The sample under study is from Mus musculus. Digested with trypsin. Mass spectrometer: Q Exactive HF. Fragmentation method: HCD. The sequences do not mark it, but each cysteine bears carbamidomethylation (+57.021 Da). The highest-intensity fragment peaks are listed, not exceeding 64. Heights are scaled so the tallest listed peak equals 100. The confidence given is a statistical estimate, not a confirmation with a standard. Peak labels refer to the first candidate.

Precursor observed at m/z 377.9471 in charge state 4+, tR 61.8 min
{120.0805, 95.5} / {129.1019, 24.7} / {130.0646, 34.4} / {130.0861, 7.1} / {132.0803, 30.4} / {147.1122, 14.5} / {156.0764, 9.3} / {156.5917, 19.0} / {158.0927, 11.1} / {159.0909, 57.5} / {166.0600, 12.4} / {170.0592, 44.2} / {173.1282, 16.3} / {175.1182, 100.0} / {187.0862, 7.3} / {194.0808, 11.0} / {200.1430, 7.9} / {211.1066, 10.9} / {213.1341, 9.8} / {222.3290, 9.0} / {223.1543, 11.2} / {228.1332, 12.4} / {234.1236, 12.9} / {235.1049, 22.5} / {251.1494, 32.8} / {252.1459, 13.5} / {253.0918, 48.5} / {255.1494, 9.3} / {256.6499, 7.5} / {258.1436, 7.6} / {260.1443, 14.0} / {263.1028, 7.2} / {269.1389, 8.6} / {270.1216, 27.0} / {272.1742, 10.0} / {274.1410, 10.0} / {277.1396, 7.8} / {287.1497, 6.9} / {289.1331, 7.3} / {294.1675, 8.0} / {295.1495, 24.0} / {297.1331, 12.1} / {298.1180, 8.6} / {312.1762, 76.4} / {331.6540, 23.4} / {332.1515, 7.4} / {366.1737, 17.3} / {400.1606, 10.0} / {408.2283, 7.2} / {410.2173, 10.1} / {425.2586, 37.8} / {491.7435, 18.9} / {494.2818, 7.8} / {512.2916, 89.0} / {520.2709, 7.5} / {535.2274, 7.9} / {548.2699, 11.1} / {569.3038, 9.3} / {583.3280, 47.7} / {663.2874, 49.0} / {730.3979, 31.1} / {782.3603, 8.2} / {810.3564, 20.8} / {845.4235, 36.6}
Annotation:
- y1 +R, 175.1182
- y2 +H, 312.1762
- y2(2+), 156.5917
- y3 +L, 425.2586
- y3(2+), 213.1341
- y4 +S, 512.2916
- y4(2+), 256.6499
- y5 +A, 583.3280
- y6 +F, 730.3979
- y7 +D, 845.4235
- y8(2+) +H, 491.7435
- b2 +VQ, 228.1332
- y1-17, 158.0927
- y2-18, 294.1675
- y2-17, 295.1495
- y4-18, 494.2818
- b2-17, 211.1066
- internal-LH-28, 223.1543
- internal-DF-28, 235.1049
- internal-LH, 251.1494
- internal-HD, 253.0918
- internal-DF, 263.1028
- internal-LHD, 366.1737
- internal-HDF, 400.1606
- F immonium, 120.0805
- W immonium, 159.0909
Peptide call: VQWLHDFASLHR
Posterior probability: 99%
Theoretical neutral mass: 1507.7684 Da; Mass error: -6.0 ppm; Backbone bonds with an ion: 9 of 11; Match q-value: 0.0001; Protein: Testis expressed 13B (Tex13b, Q99MW5); Neutral mass: 1507.759 Da